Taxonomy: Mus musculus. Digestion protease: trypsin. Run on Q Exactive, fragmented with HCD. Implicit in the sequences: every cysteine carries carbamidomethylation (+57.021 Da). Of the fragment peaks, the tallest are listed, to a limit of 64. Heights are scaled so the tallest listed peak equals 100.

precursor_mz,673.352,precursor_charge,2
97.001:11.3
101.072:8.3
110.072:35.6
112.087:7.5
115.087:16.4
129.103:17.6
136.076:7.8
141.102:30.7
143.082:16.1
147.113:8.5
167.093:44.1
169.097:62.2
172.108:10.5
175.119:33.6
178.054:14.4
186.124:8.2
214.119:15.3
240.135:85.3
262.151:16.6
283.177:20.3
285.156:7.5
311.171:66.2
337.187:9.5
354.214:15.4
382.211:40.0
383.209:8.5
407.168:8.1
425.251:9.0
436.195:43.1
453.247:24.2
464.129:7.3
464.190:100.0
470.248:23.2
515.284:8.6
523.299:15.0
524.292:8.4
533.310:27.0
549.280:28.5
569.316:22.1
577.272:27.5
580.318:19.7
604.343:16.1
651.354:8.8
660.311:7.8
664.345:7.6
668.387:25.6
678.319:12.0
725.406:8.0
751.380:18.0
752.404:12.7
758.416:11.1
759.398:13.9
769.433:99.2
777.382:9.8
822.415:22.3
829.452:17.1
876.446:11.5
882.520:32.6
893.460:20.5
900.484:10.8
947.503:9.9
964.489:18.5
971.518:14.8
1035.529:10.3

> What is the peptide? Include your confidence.
AAPAAAAAM[+15.9949]APPGPR[+10.0083]
Chance of being right: 99%
Lower-ranked matches: none found

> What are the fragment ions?
- a2, 115.09
- b2, 143.08
- int AAA, 214.12
- b3, 240.14
- a4, 283.18
- int AAAA, 285.16
- b4, 311.17
- a5, 354.21
- b5, 382.21
- a6, 425.25
- b6, 453.25
- b7, 524.29
- y5, 533.31
- y6, 604.34
- p-H2O++, 664.35
- y7, 751.38
- y8-CH4SO, 758.42
- y8, 822.42
- y9-CH4SO, 829.45
- y9, 893.46
- y10, 964.49
- y11, 1035.53